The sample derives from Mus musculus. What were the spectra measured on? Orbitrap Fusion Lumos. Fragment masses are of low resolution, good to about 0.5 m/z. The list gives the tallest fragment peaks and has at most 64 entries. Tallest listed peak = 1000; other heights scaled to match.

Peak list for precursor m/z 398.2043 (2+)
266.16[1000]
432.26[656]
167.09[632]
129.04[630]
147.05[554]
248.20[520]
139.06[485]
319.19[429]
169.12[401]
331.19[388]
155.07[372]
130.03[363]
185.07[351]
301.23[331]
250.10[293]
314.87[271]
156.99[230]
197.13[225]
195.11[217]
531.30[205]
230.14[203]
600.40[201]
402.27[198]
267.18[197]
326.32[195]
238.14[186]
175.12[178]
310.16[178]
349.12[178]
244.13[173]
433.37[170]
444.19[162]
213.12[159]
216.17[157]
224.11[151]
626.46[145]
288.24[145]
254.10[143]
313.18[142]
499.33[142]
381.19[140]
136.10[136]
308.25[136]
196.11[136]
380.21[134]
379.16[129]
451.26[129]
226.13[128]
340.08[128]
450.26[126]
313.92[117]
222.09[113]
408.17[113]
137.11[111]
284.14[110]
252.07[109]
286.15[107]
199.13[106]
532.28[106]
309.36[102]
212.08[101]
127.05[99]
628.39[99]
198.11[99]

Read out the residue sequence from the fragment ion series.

Precursor record: m/z 398.2043 | charge 2+ | neutral mass 794.394 Da.

y ladder, starting at 19.018 for water plus a proton, read from the C-terminus:
y1 147.05: +128.03 = K/Q
y2 248.20: +101.15 = T
y3 319.19: +70.99 = A
y4 432.26: +113.07 = L/I
y5 531.30: +99.04 = V
y6 628.39: +97.09 = P
Subtracting the last y ion from MH+: 167.01 = an unread stretch

That gives [167.01]PVLAT(K/Q); these steps do not settle the rest. I and L are not distinguished.

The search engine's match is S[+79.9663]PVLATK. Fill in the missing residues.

S[+79.9663] weighs 166.998, for the gap of 167.01.
Whole peptide: calculated 794.394 Da, measured 794.394.

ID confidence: 99%
What each peak is:
266.16 b3-H3PO4
432.26 y4
167.09 b2-H3PO4
129.04 y1-H2O
147.05 y1
248.20 y2
319.19 y3
314.87 y6^2
531.30 y5
230.14 y2-H2O
433.37 y4 iso1
379.16 b4-H3PO4
450.26 b5-H3PO4
628.39 y6